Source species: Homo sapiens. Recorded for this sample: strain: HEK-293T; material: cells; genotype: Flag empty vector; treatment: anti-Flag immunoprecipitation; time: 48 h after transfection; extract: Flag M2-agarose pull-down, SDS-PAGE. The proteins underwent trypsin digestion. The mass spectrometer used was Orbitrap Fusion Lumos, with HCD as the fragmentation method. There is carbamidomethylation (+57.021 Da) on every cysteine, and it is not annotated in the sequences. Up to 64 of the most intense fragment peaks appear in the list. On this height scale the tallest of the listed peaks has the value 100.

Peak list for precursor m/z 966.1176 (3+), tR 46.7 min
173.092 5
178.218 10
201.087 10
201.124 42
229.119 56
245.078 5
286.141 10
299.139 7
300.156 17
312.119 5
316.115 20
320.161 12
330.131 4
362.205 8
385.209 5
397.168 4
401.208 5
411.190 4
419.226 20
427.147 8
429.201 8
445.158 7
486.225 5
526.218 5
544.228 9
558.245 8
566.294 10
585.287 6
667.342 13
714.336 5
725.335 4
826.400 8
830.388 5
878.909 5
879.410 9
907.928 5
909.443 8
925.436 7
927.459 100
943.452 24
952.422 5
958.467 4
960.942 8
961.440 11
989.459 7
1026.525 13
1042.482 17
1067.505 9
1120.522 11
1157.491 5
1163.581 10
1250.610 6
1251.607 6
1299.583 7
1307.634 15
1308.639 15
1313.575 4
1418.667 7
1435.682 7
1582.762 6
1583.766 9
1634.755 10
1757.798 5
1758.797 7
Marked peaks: -
Top hit: no confident match